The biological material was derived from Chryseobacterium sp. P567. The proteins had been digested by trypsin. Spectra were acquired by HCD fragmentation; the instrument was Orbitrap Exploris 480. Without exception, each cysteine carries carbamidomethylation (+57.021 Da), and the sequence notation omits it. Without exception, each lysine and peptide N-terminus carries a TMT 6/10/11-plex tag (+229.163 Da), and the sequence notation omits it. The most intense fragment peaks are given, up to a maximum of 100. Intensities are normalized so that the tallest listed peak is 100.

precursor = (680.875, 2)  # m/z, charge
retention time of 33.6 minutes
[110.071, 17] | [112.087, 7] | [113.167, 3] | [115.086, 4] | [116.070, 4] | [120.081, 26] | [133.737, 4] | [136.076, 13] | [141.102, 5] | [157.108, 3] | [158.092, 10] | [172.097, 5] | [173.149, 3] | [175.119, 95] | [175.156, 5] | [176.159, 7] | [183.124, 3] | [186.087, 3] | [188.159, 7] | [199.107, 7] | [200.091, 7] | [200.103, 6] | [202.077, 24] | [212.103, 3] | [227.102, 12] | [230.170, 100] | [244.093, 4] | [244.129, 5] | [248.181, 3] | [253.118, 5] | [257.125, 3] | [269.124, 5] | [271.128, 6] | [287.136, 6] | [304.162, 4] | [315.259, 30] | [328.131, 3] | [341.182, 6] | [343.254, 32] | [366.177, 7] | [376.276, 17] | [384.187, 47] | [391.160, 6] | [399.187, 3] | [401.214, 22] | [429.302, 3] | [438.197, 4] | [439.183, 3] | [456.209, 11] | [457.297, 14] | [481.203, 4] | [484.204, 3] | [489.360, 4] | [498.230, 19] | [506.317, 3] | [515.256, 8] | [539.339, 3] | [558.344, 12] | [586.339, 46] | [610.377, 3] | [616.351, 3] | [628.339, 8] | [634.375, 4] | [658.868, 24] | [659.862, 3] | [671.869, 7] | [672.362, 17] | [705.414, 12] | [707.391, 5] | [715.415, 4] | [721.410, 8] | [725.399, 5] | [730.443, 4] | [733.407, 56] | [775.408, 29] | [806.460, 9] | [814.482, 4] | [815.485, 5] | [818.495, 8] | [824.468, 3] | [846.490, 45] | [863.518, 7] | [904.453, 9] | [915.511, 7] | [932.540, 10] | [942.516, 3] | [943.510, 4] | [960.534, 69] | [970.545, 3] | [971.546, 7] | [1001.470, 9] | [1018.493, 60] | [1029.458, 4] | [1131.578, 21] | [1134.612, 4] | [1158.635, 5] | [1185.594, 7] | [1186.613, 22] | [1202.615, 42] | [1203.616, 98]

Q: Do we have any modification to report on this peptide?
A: No, there is none to report.

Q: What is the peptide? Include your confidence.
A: INEFLNPER
P(correct): 99%

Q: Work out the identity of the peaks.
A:
ion	m/z
tag ion	230.170
y1	175.119
b6	960.534
y8	1018.493
b4	733.407
y3-17	384.187
b3	586.339
b5	846.490
b1	343.254
a1	315.259
y6	775.408
F immonium	120.081
y3	401.214
y4-17	498.230
precursor-17^2+	672.362
b2	457.297
int PE	227.102
a3	558.344
a4	705.414
y1-17	158.092
a6	932.540
y8-17	1001.470
y7	904.453
y4	515.256
a5	818.495
y5	628.339
R-17 immonium	112.087
int PE-28	199.107
precursor-18^2+	671.869
int NEF	391.160
y2-17	287.136
int NE	244.093
b6-17	943.510
y2	304.162
y1-18	157.108
int NP	212.103
b6-18	942.516
a2	429.302

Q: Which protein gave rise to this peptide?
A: tRNA threonylcarbamoyladenosine dehydratase (EU348_13605, A0A411DP68, Chryseobacterium indologenes), residues 98 to 106 (not unique: other genes encoding it, 4).

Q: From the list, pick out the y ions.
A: y1, y2, y3, y4, y5, y6, y7 and y8.